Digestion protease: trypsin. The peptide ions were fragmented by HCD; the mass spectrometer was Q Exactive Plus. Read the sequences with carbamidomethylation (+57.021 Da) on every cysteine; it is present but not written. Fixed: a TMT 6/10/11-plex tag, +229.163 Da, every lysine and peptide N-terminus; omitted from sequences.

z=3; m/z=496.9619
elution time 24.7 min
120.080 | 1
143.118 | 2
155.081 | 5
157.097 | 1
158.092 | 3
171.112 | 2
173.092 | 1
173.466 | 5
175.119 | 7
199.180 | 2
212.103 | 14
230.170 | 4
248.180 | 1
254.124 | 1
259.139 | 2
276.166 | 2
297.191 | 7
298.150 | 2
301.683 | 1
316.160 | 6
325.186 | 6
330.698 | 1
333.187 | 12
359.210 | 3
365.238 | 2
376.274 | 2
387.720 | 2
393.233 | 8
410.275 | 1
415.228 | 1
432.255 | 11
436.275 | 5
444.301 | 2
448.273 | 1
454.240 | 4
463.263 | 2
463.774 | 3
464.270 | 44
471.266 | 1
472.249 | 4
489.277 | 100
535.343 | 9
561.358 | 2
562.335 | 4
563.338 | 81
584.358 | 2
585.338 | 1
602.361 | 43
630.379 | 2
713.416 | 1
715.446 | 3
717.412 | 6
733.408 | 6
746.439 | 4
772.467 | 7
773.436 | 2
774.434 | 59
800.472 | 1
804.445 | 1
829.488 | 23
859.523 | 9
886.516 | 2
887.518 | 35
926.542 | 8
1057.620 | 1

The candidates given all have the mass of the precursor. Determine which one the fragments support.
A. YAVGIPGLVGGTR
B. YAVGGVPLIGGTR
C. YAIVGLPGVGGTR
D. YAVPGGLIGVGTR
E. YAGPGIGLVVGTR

It's D: YAVPGGLIGVGTR.

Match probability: 99%
Explained peaks: int. AV-CO = 143.118 | int. PG = 155.081 | int. GV = 157.097 | y1-NH3 = 158.092 | int. AV = 171.112 | y1 = 175.119 | int. PGG = 212.103 | intact tag = 230.170 | y2-NH3 = 259.139 | y2 = 276.166 | y6^2 = 301.683 | y3-NH3 = 316.160 | int. AVPG = 325.186 | y3 = 333.187 | a1 = 365.238 | b1 = 393.233 | y4-NH3 = 415.228 | y4 = 432.255 | a2 = 436.275 | y10^2 = 463.774 | b2 = 464.270 | y5-H2O = 471.266 | y5-NH3 = 472.249 | y5 = 489.277 | a3 = 535.343 | b3 = 563.338 | y6-NH3 = 585.338 | y6 = 602.361 | y7 = 715.446 | b5 = 717.412 | a6 = 746.439 | y8 = 772.467 | b6 = 774.434 | y9 = 829.488 | a7 = 859.523 | b7 = 887.518 | y10 = 926.542 | b9 = 1057.620